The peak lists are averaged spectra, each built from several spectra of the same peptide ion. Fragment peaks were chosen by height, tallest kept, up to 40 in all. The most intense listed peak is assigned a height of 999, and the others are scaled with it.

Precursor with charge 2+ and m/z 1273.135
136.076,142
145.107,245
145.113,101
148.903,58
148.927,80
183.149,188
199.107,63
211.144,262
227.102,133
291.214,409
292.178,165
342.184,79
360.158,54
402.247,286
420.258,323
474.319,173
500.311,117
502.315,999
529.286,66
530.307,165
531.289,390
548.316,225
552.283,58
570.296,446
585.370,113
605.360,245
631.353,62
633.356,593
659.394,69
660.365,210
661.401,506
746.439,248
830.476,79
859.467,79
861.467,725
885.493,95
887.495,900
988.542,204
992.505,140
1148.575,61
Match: (itraq4)-FPLMLDMYELC(cam)TPELQEK(itraq4) (confidence 0.99)
Mods: an iTRAQ 4-plex tag on the N-terminus, carbamidomethylation on C11 and an iTRAQ 4-plex tag on K18
Monoisotopic mass: 2544.2558 Da
Matched intensity: 88%
Backbone bonds with an ion: 13 of 17
Residues whose order the peaks leave open: P2-L3, Y8-L10, P13-E14
Ion assignments: [(136.076, "imm(Y)"), (145.107, "intact tag"), (183.149, "PL-CO internal"), (199.107, "TP internal"), (211.144, "PL internal"), (227.102, "PE internal"), (291.214, "y1"), (292.178, "b1"), (342.184, "PLM internal"), (360.158, "MLD internal"), (402.247, "y2-H2O"), (420.258, "y2"), (474.319, "a3"), (502.315, "b3"), (530.307, "y3-H2O"), (531.289, "y3-NH3"), (548.316, "y3"), (570.296, "PLMLD internal"), (605.360, "a4"), (633.356, "b4"), (661.401, "y4"), (746.439, "b5"), (861.467, "b6"), (887.495, "y6"), (988.542, "y7"), (992.505, "b7"), (1148.575, "y8")]

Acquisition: The sample originates from Plasmodium falciparum. The method of fragmentation was HCD.